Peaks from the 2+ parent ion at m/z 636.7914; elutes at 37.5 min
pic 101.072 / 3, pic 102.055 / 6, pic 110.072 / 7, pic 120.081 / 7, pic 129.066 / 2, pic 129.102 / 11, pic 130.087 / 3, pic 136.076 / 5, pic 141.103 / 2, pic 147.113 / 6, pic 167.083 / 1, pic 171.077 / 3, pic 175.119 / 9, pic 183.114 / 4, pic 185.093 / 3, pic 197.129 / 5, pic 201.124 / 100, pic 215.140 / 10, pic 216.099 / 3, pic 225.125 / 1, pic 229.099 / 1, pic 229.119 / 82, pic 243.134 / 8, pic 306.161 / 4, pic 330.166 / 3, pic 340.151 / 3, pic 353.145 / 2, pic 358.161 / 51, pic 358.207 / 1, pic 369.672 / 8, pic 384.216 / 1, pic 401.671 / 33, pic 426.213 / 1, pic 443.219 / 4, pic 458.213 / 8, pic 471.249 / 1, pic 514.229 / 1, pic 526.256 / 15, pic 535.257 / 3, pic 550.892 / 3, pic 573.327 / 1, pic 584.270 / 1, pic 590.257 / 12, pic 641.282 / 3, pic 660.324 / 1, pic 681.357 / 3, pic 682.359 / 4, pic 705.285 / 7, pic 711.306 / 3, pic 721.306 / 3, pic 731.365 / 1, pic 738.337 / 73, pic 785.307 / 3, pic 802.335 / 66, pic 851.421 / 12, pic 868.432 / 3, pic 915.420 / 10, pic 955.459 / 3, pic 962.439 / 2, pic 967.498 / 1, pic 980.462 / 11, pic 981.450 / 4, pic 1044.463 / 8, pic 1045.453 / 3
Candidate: DLELPDM[Oxidation]HMR
ID confidence: 0.99
Modified residues: oxidation on M7
Backbone bonds with an ion: 8 of 9
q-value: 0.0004
From protein: Polyhomeotic-like protein 2 (PHC2, Q8IXK0)
Residues: 768-777
Protein's organism: Homo sapiens
Measured neutral mass: 1271.568 Da
Residues the ladder does not order: D1-L2
Matched peaks:
- immonium E, 102.06
- immonium H, 110.07
- y1, 175.12
- a2, 201.12
- internal-LE-28, 215.14
- internal-LE-18, 225.13
- b2, 229.12
- internal-LE, 243.13
- y2, 306.16
- a3, 330.17
- b3-18, 340.15
- y5^2, 353.15
- b3, 358.16
- y6-64^2, 369.67
- y6^2, 401.67
- y7-64^2, 426.21
- y3, 443.22
- y7^2, 458.21
- b4, 471.25
- y4-64, 526.26
- y4, 590.26
- y5-64, 641.28
- y5, 705.29
- y6-64, 738.34
- y6-17, 785.31
- y6, 802.34
- y7-64, 851.42
- y7, 915.42
- y8-64, 980.46
- y8, 1044.46

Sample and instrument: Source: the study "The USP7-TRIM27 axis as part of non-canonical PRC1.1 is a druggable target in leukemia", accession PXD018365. Organism of origin: Homo sapiens. Proteolysis was carried out with trypsin. Precursors were fragmented using HCD; instrument: Q Exactive.